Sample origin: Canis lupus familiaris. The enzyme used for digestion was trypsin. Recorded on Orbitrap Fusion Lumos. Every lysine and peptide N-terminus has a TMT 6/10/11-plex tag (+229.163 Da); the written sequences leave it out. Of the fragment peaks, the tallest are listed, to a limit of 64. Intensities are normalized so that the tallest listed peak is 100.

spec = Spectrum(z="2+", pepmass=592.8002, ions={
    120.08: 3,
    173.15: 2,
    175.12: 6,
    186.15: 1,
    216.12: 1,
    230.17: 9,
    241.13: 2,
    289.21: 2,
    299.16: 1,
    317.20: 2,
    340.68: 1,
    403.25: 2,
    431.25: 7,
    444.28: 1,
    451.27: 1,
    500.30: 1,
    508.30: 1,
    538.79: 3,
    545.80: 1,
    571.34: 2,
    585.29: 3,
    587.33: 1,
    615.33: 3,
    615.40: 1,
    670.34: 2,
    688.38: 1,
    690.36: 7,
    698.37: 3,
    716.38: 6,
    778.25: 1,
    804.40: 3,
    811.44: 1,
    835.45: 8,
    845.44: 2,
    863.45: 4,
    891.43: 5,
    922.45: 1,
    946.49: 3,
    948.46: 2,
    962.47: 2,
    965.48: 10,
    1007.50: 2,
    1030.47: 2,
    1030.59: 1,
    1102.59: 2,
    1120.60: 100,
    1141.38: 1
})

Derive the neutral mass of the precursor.
Neutral mass: 1183.586 Da; formula: (m/z − 1.00728) × 2.

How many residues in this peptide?
Its length is 8 residues.

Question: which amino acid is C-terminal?
Arginine, R.

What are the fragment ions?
[(175.12, "y1"), (317.20, "b1"), (431.25, "b2"), (615.33, "b4"), (716.38, "b5"), (863.45, "b6"), (690.36, "y6-CH4SO"), (804.40, "y7-CH4SO"), (698.37, "b5-H2O"), (845.44, "b6-H2O"), (946.49, "b7-CH4SO"), (289.21, "a1"), (403.25, "a2"), (500.30, "a3"), (587.33, "a4"), (688.38, "a5"), (835.45, "a6"), (120.08, "imm. F"), (230.17, "cleaved tag")]

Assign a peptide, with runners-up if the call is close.
SNPSTFM(ox)R (99%)

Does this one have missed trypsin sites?
Missed sites: 0.

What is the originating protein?
A-kinase anchor protein 8 (AKAP8, Q5VK71), residues 202 to 209.